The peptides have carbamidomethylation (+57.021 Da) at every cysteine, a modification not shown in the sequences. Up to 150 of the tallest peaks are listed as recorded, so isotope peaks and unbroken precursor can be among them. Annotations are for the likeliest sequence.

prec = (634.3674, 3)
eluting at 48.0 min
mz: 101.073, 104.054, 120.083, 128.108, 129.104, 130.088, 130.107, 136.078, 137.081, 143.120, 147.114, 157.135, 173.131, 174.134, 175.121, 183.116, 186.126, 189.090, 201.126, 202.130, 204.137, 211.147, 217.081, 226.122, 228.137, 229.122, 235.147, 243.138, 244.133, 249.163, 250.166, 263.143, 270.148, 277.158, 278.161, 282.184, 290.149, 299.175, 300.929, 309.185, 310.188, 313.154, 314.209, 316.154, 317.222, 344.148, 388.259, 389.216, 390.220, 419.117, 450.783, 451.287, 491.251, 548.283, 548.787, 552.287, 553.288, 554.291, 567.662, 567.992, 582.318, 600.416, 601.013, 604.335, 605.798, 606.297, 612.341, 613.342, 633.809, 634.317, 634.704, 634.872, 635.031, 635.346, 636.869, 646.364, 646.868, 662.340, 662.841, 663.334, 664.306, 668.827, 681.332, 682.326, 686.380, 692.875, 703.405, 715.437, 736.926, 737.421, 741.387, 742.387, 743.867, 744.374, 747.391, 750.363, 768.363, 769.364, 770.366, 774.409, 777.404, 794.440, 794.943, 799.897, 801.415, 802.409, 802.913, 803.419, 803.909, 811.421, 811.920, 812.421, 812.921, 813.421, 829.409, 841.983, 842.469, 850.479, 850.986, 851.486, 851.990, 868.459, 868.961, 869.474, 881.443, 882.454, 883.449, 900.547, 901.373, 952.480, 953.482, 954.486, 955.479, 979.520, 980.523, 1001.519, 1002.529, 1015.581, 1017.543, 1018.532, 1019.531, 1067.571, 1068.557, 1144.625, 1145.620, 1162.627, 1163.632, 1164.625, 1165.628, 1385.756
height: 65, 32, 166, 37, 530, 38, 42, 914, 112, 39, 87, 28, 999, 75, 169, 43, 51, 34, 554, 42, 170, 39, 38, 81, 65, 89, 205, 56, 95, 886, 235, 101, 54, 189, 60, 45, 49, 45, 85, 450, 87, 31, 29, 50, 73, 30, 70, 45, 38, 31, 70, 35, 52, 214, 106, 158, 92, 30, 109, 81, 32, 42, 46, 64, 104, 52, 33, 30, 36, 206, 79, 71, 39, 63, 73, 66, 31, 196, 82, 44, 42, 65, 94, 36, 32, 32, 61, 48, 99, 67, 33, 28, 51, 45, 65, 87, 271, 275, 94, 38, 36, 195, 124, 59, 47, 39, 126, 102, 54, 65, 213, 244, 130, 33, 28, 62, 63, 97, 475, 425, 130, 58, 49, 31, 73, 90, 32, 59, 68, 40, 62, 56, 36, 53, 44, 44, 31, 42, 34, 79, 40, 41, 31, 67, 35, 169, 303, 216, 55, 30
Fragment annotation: 173.131 a2, 201.126 b2, 129.104 y1-H2O, 850.986 y16(2+), 851.486 y16(2+) 13C, 794.440 y15(2+), 204.137 y2, 851.990 y16(2+) 13C2, 794.943 y15(2+) 13C, 736.926 y14(2+), 147.114 y1, 174.134 a2 13C, 317.222 y3, 636.869 y12(2+), 388.259 y4, 450.783 y9(2+), 737.421 y14(2+) 13C, 1144.625 y11, 842.469 y16-NH3(2+), 841.983 y16-H2O(2+), 900.547 y9, 186.126 y2-H2O, 316.154 internal LDS, 715.437 y7, 1001.519 b9, 183.116 b2-H2O, 130.107 y1-H2O 13C, 1015.581 y10, 202.130 b2 13C, 600.416 y6, 130.088 y1-NH3, 451.287 y9(2+) 13C, 1145.620 y11 13C, 869.474 b8-NH3, 1002.529 b9 13C, 314.209 b3
Top candidate: TVLDSLKEN(deam)GKDVIAIGK (very high)
Modified residues: deamidation on N9
Theoretical neutral mass: 1900.0517 Da
Cleavages seen: 13 of 17
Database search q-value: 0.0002
Protein match: Phosphopentomutase (deoB, A0AAW9JTJ2)
Taxon: Carnobacterium maltaromaticum
Neutral mass: 1900.080 Da
Residues whose order the peaks leave open: T1-V2, S5-L6, G10-K11, V13-I14

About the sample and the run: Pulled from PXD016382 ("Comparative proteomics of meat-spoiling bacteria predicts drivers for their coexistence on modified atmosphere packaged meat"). Experimental condition: material: bacterial cells; medium: meat simulation medium; time: exponential growth phase. Enzyme used for proteolysis: trypsin. Instrument and fragmentation method: Q Exactive HF-X, HCD.